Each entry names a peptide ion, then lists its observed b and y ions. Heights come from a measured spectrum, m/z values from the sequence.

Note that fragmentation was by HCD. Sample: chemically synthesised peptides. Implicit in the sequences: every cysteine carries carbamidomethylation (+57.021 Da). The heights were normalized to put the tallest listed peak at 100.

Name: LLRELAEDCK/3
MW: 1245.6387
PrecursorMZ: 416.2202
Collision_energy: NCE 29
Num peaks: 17
147.113 19 y1
227.175 5 b2
256.663 6 b4²⁺
307.143 100 y2
313.205 1 b5²⁺
383.277 6 b3
422.170 27 y3
510.743 30 y8²⁺
512.319 41 b4
551.213 39 y4
567.285 80 y9²⁺
622.250 35 y5
625.403 30 b5
696.440 14 b6
825.483 1 b7
864.377 1 y7
940.510 1 b8

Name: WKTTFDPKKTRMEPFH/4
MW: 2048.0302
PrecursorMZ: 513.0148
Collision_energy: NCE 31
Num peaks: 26
156.077 22 y1
303.145 1 y2
315.182 4 b2
391.878 1 y9³⁺
400.198 4 y3
416.229 2 b3
424.229 100 y10³⁺
459.219 3 y7²⁺
502.764 1 b8²⁺
511.594 2 y12³⁺
517.277 1 b4
523.266 16 y8²⁺
545.277 3 y13³⁺
566.811 1 b9²⁺
578.959 19 y14³⁺
587.313 12 y9²⁺
621.658 7 y15³⁺
631.994 1 b15³⁺
635.840 13 y10²⁺
693.353 2 y11²⁺
766.888 5 y12²⁺
779.372 10 b6
817.411 2 y13²⁺
867.935 1 y14²⁺
917.430 1 y7
1045.525 1 y8

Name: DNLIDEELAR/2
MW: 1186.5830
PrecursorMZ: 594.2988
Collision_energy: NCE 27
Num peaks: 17
175.119 4 y1
230.077 79 b2
246.156 5 y2
343.161 49 b3
359.240 5 y3
423.222 1 y7²⁺
456.245 5 b4
479.764 3 y8²⁺
488.283 8 y4
536.785 1 y9²⁺
571.272 1 b5
617.325 14 y5
700.315 1 b6
732.352 100 y6
829.357 1 b7
845.436 62 y7
958.520 15 y8

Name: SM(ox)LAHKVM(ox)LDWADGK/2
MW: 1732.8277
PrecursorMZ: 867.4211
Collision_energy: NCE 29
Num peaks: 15
147.113 51 y1
204.134 100 y2
235.075 48 b2
319.161 45 y3
348.159 35 b3
390.198 51 y4
556.255 26 b5
576.278 99 y5
658.327 48 y11²⁺
684.350 29 b6
691.305 28 y6
765.858 48 b13²⁺
804.389 40 y7
1158.565 29 b10
1178.587 42 y10

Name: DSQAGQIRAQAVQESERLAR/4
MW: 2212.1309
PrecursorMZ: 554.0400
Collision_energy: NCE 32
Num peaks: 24
175.119 5 y1
203.066 7 b2
246.156 1 y2
258.174 2 y4²⁺
331.125 4 b3
359.240 1 y3
363.200 1 y9³⁺
366.212 3 y6²⁺
402.162 3 b4
430.733 1 y7²⁺
494.762 4 y8²⁺
505.278 7 y13³⁺
542.973 12 y14³⁺
544.296 2 y9²⁺
563.784 1 b11²⁺
579.815 3 y10²⁺
585.659 7 y15³⁺
604.666 80 y16³⁺
613.318 1 b12²⁺
628.345 100 y17³⁺
643.844 1 y11²⁺
671.031 30 y18³⁺
679.363 3 y12²⁺
700.042 2 y19³⁺

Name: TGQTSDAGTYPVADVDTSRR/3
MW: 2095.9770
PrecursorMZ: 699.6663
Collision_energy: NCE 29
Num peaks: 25
159.076 15 b2
175.119 7 y1
260.154 4 y4²⁺
287.135 27 b3
367.201 8 y6²⁺
388.183 12 b4
424.715 2 y7²⁺
460.233 2 y8²⁺
475.215 2 b5
519.300 12 y4
558.294 17 y10²⁺
590.242 4 b6
634.327 5 y5
639.826 18 y11²⁺
661.279 3 b7
690.349 15 y12²⁺
718.860 73 y13²⁺
733.395 9 y6
754.379 67 y14²⁺
811.892 55 y15²⁺
855.408 89 y16²⁺
905.932 100 y17²⁺
961.940 5 b19²⁺
969.961 4 y18²⁺
998.472 6 y19²⁺

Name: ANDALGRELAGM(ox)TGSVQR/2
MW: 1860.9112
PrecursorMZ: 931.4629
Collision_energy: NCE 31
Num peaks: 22
175.119 30 y1
301.114 12 b3
303.178 2 y2
372.151 11 b4
402.246 4 y3
485.235 3 b5
489.278 3 y4
546.299 24 y5
647.347 11 y6
698.358 10 b7
745.891 4 y14²⁺
781.409 100 y15²⁺
827.401 10 b8
838.923 4 y16²⁺
851.404 8 y8
922.441 63 y9
940.485 9 b9
1011.522 16 b10
1035.525 8 y10
1068.543 3 b11
1164.568 4 y11
1687.807 3 b17

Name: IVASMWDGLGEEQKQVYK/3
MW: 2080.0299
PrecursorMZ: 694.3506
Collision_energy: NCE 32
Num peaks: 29
147.113 22 y1
213.160 100 b2
284.197 12 b3
310.176 48 y2
371.229 4 b4
397.232 1 y6²⁺
409.245 15 y3
502.269 2 b5
537.303 13 y4
554.785 5 y9²⁺
611.327 3 y10²⁺
639.838 31 y11²⁺
665.398 10 y5
688.349 2 b6
697.352 18 y12²⁺
790.391 42 y13²⁺
793.457 9 y6
855.911 21 y14²⁺
860.397 1 b8
899.427 24 y15²⁺
922.499 13 y7
934.946 74 y16²⁺
984.480 10 y17²⁺
1051.542 8 y8
1108.563 46 y9
1221.647 6 y10
1278.669 24 y11
1393.696 20 y12
1579.775 6 y13

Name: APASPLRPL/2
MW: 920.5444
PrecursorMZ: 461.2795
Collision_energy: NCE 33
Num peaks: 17
132.102 1 y1
169.097 54 b2
229.155 6 y2
240.134 11 b3
298.200 13 y5²⁺
327.166 7 b4
341.716 3 y6²⁺
347.206 1 b7²⁺
385.256 4 y3
395.732 1 b8²⁺
425.761 27 y8²⁺
498.340 7 y4
595.393 83 y5
682.425 75 y6
693.404 2 b7
753.462 100 y7
850.515 9 y8

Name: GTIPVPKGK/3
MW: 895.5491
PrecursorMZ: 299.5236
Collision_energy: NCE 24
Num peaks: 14
147.113 1 y1
159.076 10 b2
204.134 7 y2
215.145 8 y4²⁺
264.679 1 y5²⁺
272.160 1 b3
313.205 66 y6²⁺
332.229 5 y3
369.213 1 b4
369.747 11 y7²⁺
375.729 1 b8²⁺
429.282 100 y4
528.350 12 y5
625.403 24 y6

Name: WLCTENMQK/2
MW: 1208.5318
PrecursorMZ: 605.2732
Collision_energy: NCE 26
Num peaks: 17
147.113 5 y1
275.171 3 y2
300.171 22 b2
406.212 4 y3
455.691 8 y7²⁺
460.201 6 b3
512.234 3 y8²⁺
520.255 7 y4
561.249 1 b4
649.297 6 y5
690.292 1 b5
750.345 25 y6
804.334 1 b6
910.376 100 y7
935.375 1 b7
1023.460 22 y8
1063.434 1 b8

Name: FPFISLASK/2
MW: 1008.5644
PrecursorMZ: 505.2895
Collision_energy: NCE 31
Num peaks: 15
147.113 5 y1
234.145 9 y2
245.128 31 b2
305.182 7 y3
309.695 1 y6²⁺
383.229 1 y7²⁺
392.197 6 b3
418.266 5 y4
431.755 100 y8²⁺
505.298 40 y5
592.313 1 b5
618.382 38 y6
705.397 1 b6
765.451 62 y7
862.503 19 y8